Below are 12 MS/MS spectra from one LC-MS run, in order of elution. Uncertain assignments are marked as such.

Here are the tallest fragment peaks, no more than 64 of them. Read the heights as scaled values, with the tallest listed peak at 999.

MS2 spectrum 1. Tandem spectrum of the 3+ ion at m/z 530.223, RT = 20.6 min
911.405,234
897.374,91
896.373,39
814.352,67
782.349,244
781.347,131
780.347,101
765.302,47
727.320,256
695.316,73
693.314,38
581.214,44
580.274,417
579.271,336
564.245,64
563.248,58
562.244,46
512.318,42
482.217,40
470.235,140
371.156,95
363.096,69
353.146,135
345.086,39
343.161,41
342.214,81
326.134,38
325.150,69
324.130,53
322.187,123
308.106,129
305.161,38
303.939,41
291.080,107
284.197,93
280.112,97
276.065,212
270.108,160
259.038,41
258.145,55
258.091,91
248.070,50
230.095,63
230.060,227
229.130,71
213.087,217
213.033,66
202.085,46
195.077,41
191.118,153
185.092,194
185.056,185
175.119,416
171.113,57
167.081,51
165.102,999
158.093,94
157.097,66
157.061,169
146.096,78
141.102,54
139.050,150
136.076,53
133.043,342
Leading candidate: FC(+57.02)PDGTPSPC(+57.02)H(+57.02)EK (40%)
What each peak is: 133.043 imm. C(cam), 258.145 y2-H2O, 280.112 a2, 308.106 b2, 470.235 y3, 727.320 y5, 814.352 y6, 911.405 y7

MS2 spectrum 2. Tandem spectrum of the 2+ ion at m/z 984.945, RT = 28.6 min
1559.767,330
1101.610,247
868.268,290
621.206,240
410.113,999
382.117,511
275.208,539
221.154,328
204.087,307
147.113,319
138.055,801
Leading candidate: C(+39.99)EHPNSC(+57.02)PLSAEESIKK (40%)
What each peak is: 147.113 y1, 275.208 y2, 382.117 a3, 410.113 b3, 621.206 b5, 868.268 b7, 1101.610 y10, 1559.767 y14

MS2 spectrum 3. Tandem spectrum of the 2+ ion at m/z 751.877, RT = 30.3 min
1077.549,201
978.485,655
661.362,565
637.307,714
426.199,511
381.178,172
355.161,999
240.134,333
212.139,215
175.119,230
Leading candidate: (+26.02)-VNDAVTTDGVQTTR (40%)
What each peak is: 175.119 y1, 212.139 a2, 240.134 b2, 355.161 b3, 426.199 b4, 661.362 y6, 978.485 y9, 1077.549 y10

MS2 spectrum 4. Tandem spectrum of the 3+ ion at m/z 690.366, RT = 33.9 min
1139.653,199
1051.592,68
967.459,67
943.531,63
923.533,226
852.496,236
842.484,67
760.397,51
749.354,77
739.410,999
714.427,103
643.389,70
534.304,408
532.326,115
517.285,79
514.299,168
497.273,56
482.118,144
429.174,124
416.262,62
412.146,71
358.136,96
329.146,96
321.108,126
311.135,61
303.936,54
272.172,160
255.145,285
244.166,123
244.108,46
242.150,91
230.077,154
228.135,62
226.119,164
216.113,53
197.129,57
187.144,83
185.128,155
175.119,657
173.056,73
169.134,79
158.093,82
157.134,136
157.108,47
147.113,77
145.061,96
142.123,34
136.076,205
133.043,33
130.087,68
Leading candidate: DGNGQITDKPVTQAQVQIR via the M+1 peak (85%)
Chemical formula: C86H146N28O31
Taxon: Equus caballus
What each peak is: 145.061 a2, 157.108 y1-H2O, 158.093 y1-NH3, 173.056 b2, 175.119 y1, 416.262 y3, 497.273 internal PVTQA, 643.389 y5, 714.427 y6, 842.484 y7, 943.531 y8, 1139.653 y10

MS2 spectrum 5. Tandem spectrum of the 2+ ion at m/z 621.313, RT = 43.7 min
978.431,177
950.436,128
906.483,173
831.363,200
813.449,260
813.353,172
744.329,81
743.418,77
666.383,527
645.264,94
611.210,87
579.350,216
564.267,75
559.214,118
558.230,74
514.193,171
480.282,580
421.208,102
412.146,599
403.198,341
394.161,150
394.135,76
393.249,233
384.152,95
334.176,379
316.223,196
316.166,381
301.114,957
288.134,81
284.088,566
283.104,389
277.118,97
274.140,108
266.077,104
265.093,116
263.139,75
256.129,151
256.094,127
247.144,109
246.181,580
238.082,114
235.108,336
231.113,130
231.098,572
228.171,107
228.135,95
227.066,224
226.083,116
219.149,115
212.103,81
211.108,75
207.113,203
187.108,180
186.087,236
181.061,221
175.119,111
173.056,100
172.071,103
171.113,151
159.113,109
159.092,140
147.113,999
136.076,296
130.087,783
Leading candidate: QN(+0.98)GQFSVSFVK (99%)
Chemical formula: C56H84N14O18
Taxon: Equus caballus
What each peak is: 130.087 y1-NH3, 147.113 y1, 159.113 internal SV-CO, 173.056 internal N(+0.98)G, 186.087 internal GQ, 187.108 internal SV, 207.113 internal FS-CO, 219.149 internal FV-CO, 226.083 b2-H2O, 227.066 b2-NH3, 228.171 y2-H2O, 235.108 internal FS, 246.181 y2, 247.144 internal FV, 256.129 internal SVS-H2O, 274.140 internal SVS, 283.104 b3-H2O, 284.088 b3-NH3, 301.114 b3, 316.166 internal FSV-H2O, 334.176 internal FSV, 393.249 y3, 412.146 b4-NH3, 421.208 internal FSVS, 480.282 y4, 558.230 b5-H2O, 559.214 b5-NH3, 579.350 y5, 645.264 b6-H2O, 666.383 y6, 744.329 b7-H2O, 813.449 y7, 831.363 b8-H2O, 978.431 b9-H2O

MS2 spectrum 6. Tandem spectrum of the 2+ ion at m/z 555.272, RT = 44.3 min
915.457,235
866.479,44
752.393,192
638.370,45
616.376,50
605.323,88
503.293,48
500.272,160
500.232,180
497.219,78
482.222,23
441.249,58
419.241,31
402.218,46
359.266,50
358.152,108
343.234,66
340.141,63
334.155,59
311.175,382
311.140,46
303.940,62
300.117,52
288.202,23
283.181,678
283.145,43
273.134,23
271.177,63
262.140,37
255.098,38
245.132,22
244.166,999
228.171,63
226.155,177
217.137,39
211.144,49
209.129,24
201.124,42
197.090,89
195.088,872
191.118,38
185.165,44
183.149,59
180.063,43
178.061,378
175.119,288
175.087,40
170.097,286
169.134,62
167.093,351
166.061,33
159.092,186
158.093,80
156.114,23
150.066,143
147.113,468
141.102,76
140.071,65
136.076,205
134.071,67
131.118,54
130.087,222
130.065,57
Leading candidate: GHYFWMLR (99%)
Chemical formula: C54H72N14O10S
Taxon: Equus caballus
What each peak is: 136.076 imm. Y, 158.093 y1-NH3, 159.092 imm. W, 167.093 a2, 175.119 y1, 195.088 b2, 271.177 y2-NH3, 288.202 y2, 340.141 b3-H2O, 358.152 b3, 402.218 y3-NH3, 419.241 y3, 497.219 internal YFW, 605.323 y4, 752.393 y5, 915.457 y6

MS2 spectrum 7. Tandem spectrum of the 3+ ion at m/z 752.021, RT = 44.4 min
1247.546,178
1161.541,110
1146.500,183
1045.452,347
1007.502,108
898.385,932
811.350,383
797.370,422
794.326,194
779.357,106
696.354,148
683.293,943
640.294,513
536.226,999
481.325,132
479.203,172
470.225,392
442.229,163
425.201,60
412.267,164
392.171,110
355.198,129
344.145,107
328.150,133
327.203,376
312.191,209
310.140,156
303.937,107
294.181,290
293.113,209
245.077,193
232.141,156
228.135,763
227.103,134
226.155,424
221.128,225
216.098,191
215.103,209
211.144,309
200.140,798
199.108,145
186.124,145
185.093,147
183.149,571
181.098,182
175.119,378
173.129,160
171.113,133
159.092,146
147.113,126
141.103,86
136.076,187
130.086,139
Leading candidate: PKEDPTEPLTTFSQFGSC(+57.02)GR (99%)
Chemical formula: C97H148N26O34S
Taxon: Equus caballus
What each peak is: 171.113 internal PT-CO, 175.119 y1, 181.098 internal PT-H2O, 183.149 internal PL-CO, 199.108 internal PT, 211.144 internal PL, 216.098 internal SQ, 226.155 b2, 227.103 b4-NH3(2+), 232.141 y2, 245.077 internal ED, 294.181 internal PLT-H2O, 310.140 internal PTE-H2O, 312.191 internal PLT, 327.203 a3, 328.150 internal PTE, 355.198 b3, 392.171 y3, 425.201 internal PTEP, 442.229 a4, 470.225 b4, 479.203 y4, 536.226 y5, 683.293 y6, 779.357 b7-H2O, 794.326 y7-NH3, 797.370 b7, 811.350 y7, 898.385 y8, 1007.502 b9, 1045.452 y9, 1146.500 y10, 1247.546 y11

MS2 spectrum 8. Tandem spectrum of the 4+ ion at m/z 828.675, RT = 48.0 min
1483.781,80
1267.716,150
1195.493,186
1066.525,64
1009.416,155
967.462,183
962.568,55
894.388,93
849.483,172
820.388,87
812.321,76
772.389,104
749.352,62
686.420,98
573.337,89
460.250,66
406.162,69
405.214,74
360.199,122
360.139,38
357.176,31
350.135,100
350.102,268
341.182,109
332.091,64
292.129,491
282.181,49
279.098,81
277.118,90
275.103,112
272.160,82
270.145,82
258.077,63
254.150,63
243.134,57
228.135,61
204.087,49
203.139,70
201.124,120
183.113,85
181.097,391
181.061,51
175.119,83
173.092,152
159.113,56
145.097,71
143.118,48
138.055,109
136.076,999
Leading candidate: YQLSVTAVQSAEGDQLHSEPAHLYIITSPR via the M+1 peak (90%)
Chemical formula: C146H228N40O48
Taxon: Equus caballus
What each peak is: 136.076 imm. Y, 145.097 internal TA-CO, 173.092 internal TA, 175.119 y1, 183.113 internal LS-H2O, 201.124 internal LS, 228.135 internal VQ, 254.150 internal VTA-H2O, 272.160 internal VTA, 275.103 b2-NH3, 292.129 b2, 357.176 internal DQL, 405.214 b3, 460.250 y4, 573.337 y5, 686.420 y6, 849.483 y7, 962.568 y8, 1267.716 y11, 1483.781 y13

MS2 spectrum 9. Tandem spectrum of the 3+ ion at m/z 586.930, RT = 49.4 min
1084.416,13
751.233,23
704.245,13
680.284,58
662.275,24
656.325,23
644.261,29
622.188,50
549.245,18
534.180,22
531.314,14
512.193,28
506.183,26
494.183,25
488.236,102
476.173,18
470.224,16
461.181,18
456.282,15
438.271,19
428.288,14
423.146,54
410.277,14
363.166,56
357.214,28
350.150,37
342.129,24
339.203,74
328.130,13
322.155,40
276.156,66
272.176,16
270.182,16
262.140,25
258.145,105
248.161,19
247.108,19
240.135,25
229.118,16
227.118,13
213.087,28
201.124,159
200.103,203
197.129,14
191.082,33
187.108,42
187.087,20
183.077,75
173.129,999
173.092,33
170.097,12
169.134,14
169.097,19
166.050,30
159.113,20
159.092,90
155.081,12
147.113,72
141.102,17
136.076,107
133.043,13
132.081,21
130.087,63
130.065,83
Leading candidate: SIAQYWLGC(+57.02)PAPDEK + an aluminium ion in place of three protons (+23.958 Da) (site open) (40%)
What each peak is: 130.087 y1-NH3, 133.043 imm. C(cam), 136.076 imm. Y, 141.102 internal PA-CO, 147.113 y1, 159.092 imm. W, 169.097 internal PA, 173.129 a2, 200.103 internal AQ, 201.124 b2, 258.145 y2-H2O, 276.156 y2, 322.155 internal YW-CO, 350.150 internal YW, 363.166 internal AQY, 494.183 y4-H2O, 512.193 y4, 534.180 internal PAPD(+23.96)E, 549.245 internal AQYW, 662.275 y6-H2O, 680.284 y6

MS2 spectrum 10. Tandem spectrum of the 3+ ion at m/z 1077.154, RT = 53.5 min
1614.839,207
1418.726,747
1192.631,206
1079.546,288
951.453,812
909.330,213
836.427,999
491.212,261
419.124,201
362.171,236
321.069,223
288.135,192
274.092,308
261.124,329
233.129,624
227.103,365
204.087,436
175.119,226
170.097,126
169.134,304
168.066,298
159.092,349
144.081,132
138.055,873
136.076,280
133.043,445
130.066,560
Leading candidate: WTPYTEC(+57.02)EEVC(+57.02)C(+57.02)PVPELKN(+0.98)GEIFSQR (90%)
Chemical formula: C140H209N35O47S3
Taxon: Equus caballus
What each peak is: 133.043 imm. C(cam), 136.076 imm. Y, 159.092 imm. W, 175.119 y1, 227.103 internal PE, 233.129 internal PY-CO, 261.124 internal PY, 288.135 b2, 321.069 internal C(+57.02)C(+57.02), 362.171 internal TPY, 419.124 internal EC(+57.02)E, 491.212 internal PYTE, 836.427 y7, 951.453 y8, 1079.546 y9, 1192.631 y10, 1418.726 y12, 1614.839 y14

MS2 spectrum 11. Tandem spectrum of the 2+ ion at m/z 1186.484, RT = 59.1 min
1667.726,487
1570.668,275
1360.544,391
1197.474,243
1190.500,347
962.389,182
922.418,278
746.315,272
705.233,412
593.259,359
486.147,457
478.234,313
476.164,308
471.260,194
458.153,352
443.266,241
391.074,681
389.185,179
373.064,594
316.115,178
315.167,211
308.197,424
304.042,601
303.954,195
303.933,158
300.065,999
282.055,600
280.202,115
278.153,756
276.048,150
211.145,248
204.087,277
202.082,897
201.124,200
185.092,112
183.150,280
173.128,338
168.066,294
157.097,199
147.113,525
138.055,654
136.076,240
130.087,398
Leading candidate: C(+39.99)C(+57.02)SINSPPLYC(+57.02)DSEIDAEMK (90%)
Taxon: Equus caballus
What each peak is: 130.087 y1-NH3, 136.076 imm. Y, 147.113 y1, 157.097 internal SP-CO, 173.128 internal SI-CO, 183.150 internal PL-CO, 185.092 internal SP, 201.124 internal SI, 202.082 internal NS, 211.145 internal PL, 276.048 a2, 278.153 y2, 304.042 b2, 308.197 internal PPL, 315.167 internal SIN, 316.115 internal DAE, 373.064 b3-H2O, 389.185 y3-H2O, 391.074 b3, 471.260 internal PPLY, 478.234 y4, 486.147 b4-H2O, 593.259 y5, 705.233 b6, 746.315 internal PPLYC(+57.02)D, 922.418 y8, 1197.474 y10, 1360.544 y11, 1570.668 y13, 1667.726 y14

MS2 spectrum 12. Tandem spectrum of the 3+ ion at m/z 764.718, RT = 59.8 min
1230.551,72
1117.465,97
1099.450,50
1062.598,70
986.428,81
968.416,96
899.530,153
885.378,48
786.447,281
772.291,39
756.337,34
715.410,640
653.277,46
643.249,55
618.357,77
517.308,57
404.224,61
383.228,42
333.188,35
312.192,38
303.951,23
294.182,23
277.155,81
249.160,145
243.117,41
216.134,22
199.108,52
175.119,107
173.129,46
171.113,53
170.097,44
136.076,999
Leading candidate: LPQGC(+57.02)AEQ(+0.98)TMLYLAPTLAASR (90%) / LPQ(+0.98)GC(+57.02)AEQTMLYLAPTLAASR (10%)
Positional isomers that this scan does not fully resolve.
Chemical formula: C99H162N26O32S2
Taxon: Equus caballus
What each peak is, taking the likeliest candidate: 136.076 imm. Y, 171.113 internal PT-CO, 175.119 y1, 199.108 internal PT, 249.160 internal LY-CO, 277.155 internal LY, 294.182 internal PTL-H2O, 312.192 internal PTL, 333.188 y3, 383.228 internal LAPT, 404.224 y4, 517.308 y5, 618.357 y6, 643.249 internal PQGC(+57.02)AE, 715.410 y7, 756.337 b7, 786.447 y8, 885.378 b8, 899.530 y9, 968.416 b9-H2O, 986.428 b9, 1062.598 y10, 1099.450 b10-H2O, 1117.465 b10, 1230.551 b11

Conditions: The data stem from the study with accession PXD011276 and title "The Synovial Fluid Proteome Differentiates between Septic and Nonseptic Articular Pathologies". Sample: Equus caballus. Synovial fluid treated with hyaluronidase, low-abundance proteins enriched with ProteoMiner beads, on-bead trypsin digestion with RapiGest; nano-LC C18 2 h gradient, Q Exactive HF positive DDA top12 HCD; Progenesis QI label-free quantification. Sample conditions: material: synovial fluid; health: osteochondrosis; extract: ProteoMiner low-abundance protein enrichment, on-bead tryptic digest. Proteins were digested with trypsin.